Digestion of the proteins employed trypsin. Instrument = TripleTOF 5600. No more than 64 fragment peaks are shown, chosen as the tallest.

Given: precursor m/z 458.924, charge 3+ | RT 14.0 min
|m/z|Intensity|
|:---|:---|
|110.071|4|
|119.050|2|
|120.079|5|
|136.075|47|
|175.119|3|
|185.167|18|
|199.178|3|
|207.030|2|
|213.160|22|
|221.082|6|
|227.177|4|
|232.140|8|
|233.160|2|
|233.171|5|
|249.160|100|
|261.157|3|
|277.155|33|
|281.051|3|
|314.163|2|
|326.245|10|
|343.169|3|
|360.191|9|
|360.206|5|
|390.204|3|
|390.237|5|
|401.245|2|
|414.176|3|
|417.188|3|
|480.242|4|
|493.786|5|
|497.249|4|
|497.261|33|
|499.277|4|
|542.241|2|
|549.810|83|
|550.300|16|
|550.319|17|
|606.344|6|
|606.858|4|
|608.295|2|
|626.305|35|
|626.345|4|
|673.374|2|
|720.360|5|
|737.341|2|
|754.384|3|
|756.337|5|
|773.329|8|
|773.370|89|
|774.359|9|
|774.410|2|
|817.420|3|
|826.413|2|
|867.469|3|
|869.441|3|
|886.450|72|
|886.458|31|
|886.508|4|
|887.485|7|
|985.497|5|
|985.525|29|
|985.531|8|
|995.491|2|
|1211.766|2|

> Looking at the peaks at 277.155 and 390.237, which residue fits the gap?
The residue matching the gap of 113.082 is leucine or isoleucine (L/I), residue mass 113.084.

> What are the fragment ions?
  110.071 immonium H
  120.079 immonium F
  136.075 immonium Y
  175.119 y_1
  185.167 IV-CO internal
  213.160 IV internal
  227.177 II internal
  232.140 y_2
  249.160 a_2
  277.155 b_2
  326.245 IIV internal
  343.169 y_3-NH3
  390.204 LFE internal
  390.237 b_3
  414.176 FEH internal
  497.261 y_4
  499.277 b_8-H2O++
  549.810 y_9++
  606.344 y_10++
  608.295 y_5-H2O
  626.305 y_5
  756.337 y_6-NH3
  773.370 y_6
  869.441 y_7-NH3
  886.450 y_7
  985.525 y_8

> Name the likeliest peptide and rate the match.
YIIVLFEHQGR
Confidence: near certain

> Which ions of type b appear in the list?
b2 and b3.

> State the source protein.
Phosphatidylethanolamine-binding protein (A0AAF5I3Z9), residues 163 to 173 (other genes whose proteins hold it: 2).

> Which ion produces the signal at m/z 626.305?
Ion: y_5. m/z: 626.305. Corresponds to the last 5 residues (EHQGR), charge 1+.